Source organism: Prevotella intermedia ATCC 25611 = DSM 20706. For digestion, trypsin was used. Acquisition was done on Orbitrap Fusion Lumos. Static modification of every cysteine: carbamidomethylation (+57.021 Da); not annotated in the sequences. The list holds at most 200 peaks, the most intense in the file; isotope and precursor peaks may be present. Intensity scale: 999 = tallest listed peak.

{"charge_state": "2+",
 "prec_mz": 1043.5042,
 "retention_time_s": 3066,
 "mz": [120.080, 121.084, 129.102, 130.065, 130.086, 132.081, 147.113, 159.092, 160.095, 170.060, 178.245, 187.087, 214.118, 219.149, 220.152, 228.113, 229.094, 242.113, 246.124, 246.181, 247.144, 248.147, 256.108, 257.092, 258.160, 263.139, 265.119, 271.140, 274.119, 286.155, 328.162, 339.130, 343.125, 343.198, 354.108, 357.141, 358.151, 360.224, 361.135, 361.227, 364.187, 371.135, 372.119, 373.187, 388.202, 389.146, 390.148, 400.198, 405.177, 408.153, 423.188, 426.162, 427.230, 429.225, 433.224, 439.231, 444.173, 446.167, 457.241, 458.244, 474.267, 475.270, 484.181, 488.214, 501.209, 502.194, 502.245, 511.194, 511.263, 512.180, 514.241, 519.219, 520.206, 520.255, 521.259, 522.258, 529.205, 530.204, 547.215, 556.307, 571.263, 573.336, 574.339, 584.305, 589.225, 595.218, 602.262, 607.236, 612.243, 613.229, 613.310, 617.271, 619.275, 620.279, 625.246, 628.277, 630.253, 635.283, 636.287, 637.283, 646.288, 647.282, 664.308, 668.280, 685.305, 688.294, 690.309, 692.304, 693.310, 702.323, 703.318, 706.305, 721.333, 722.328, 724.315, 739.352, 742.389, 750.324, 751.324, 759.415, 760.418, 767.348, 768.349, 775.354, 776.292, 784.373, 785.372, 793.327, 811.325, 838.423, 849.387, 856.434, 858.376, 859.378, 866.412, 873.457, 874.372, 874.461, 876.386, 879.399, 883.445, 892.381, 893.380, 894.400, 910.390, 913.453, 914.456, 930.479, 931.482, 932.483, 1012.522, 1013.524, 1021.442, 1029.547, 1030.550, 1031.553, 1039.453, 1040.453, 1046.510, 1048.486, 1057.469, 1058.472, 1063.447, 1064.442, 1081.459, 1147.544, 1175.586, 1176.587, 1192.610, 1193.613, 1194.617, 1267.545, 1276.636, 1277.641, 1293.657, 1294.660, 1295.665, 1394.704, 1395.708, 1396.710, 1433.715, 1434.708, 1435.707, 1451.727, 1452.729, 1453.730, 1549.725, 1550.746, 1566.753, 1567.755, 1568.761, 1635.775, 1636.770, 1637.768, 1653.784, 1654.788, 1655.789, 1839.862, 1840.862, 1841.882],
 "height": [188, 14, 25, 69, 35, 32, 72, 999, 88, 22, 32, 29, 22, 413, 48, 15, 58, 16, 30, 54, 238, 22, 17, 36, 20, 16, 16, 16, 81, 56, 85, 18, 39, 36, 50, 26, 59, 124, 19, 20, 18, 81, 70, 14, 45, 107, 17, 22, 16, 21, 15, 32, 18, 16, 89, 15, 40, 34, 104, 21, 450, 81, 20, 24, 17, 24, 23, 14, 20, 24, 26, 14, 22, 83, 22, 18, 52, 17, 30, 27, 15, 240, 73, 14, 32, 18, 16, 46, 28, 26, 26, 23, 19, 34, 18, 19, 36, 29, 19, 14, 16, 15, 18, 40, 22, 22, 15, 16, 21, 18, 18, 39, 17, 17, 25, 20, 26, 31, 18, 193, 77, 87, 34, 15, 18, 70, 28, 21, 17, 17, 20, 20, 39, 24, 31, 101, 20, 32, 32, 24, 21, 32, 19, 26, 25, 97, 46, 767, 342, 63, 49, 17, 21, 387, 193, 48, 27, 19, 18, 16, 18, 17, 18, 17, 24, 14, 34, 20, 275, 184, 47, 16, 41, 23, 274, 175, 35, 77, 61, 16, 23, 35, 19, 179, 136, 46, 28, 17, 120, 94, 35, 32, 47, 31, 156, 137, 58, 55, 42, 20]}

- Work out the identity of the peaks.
  147.113 (y1), 246.181 (y2), 360.224 (y3), 474.267 (y4), 573.336 (y5), 759.415 (y6), 873.457 (y7), 930.479 (y8), 1029.547 (y9), 1192.610 (y10), 1293.657 (y11), 1394.704 (y12), 1451.727 (y13), 1566.753 (y14), 1653.784 (y15), 1839.862 (y16), 247.144 (b2), 433.224 (b3), 520.255 (b4), 635.283 (b5), 692.304 (b6), 894.400 (b8), 1057.469 (b9), 129.102 (y1-H2O), 130.086 (y1-NH3), 343.198 (y3-NH3), 457.241 (y4-NH3), 556.307 (y5-NH3), 742.389 (y6-NH3), 856.434 (y7-NH3), 913.453 (y8-NH3), 1012.522 (y9-NH3), 1175.586 (y10-NH3), 1276.636 (y11-NH3), 1433.715 (y13-H2O), 1434.708 (y13-NH3), 1549.725 (y14-NH3), 1635.775 (y15-H2O), 1636.770 (y15-NH3), 502.245 (b4-H2O), 617.271 (b5-H2O), 876.386 (b8-H2O), 1039.453 (b9-H2O), 219.149 (a2), 664.308 (a6), 214.118 (VN internal), 229.094 (NN internal), 246.124 (WS-CO internal), 256.108 (WS-H2O internal), 258.160 (VW-CO internal), 263.139 (YV internal), 265.119 (TY internal), 271.140 (VGN internal), 274.119 (WS internal), 286.155 (VW internal), 328.162 (VNN internal), 358.151 (GNW internal), 361.135 (SDGT internal), 364.187 (TYV internal), 371.135 (WSD-H2O internal), 373.187 (VWS internal), 389.146 (WSD internal), 400.198 (NWV internal), 423.188 (GTTY internal), 427.230 (VNNV internal), 446.167 (WSDG internal), 488.214 (VWSD internal), 514.241 (NWVN internal), 120.080 (immonium F), 159.092 (immonium W), 121.084 (immonium F 13C), 160.095 (immonium W 13C), 220.152 (a2 13C), 248.147 (b2 13C), 361.227 (y3 13C), 390.148 (WSD internal 13C), 458.244 (y4-NH3 13C), 475.270 (y4 13C), 521.259 (b4 13C), 574.339 (y5 13C), 636.287 (b5 13C), 760.418 (y6 13C), 874.461 (y7 13C), 914.456 (y8-NH3 13C), 931.482 (y8 13C), 932.483 (y8 13C2), 1013.524 (y9-NH3 13C), 1030.550 (y9 13C), 1031.553 (y9 13C2), 1040.453 (b9-H2O 13C), 1058.472 (b9 13C), 1176.587 (y10-NH3 13C), 1193.613 (y10 13C), 1194.617 (y10 13C2), 1277.641 (y11-NH3 13C), 1294.660 (y11 13C), 1295.665 (y11 13C2), 1395.708 (y12 13C), 1396.710 (y12 13C2), 1435.707 (y13-NH3 13C), 1452.729 (y13 13C), 1453.730 (y13 13C2), 1567.755 (y14 13C), 1568.761 (y14 13C2), 1637.768 (y15-NH3 13C), 1654.788 (y15 13C), 1655.789 (y15 13C2), 1840.862 (y16 13C)

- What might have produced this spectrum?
  FVWSDGTTYVGNWVNNVK [very strong]

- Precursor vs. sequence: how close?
  Taking 1043.5051 as the calculated m/z, the error equals -0.8 ppm.

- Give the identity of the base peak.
  The peak at m/z 159.092 is immonium W: the immonium ion of tryptophan.